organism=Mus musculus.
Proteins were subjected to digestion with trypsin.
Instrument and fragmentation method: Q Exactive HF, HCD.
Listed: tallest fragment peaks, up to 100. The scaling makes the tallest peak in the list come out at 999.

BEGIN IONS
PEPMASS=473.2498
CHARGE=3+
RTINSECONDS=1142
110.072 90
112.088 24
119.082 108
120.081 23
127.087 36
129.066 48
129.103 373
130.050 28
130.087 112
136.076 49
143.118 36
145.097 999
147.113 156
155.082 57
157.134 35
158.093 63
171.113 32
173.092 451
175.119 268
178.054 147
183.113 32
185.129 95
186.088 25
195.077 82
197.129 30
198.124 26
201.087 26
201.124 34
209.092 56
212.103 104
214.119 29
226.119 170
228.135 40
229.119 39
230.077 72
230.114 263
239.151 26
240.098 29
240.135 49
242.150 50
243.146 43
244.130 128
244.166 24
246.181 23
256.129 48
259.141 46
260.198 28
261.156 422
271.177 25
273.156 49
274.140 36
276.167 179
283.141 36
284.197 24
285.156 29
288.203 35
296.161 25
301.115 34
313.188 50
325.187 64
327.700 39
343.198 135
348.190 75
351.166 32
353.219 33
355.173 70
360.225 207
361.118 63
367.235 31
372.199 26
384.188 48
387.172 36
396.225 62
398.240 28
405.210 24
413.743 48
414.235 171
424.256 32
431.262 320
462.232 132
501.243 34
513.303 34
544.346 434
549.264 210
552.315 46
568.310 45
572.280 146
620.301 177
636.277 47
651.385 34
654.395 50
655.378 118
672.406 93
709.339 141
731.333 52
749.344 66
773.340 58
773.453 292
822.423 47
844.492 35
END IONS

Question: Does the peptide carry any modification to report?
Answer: Nope.

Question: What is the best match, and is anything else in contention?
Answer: QKLAEVEASGETR [99%]

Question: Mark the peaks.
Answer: 175.119 (y1 +R), 276.167 (y2 +T), 405.210 (y3 +E), 462.232 (y4 +G), 549.264 (y5 +S), 620.301 (y6 +A), 749.344 (y7 +E), 158.093 (y1-NH3), 259.141 (y2-NH3), 731.333 (y7-H2O), 239.151 (b2-H2O), 240.135 (b2-NH3), 120.081 (b2-H2O 2+), 353.219 (b3-NH3), 424.256 (b4-NH3), 552.315 (b5-H2O), 651.385 (b6-H2O), 112.088 (immonium R-NH3)

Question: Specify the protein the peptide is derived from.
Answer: Ciliary rootlet coiled-coil protein 2 (Crocc2, F6XLV1), residues 1240 to 1252.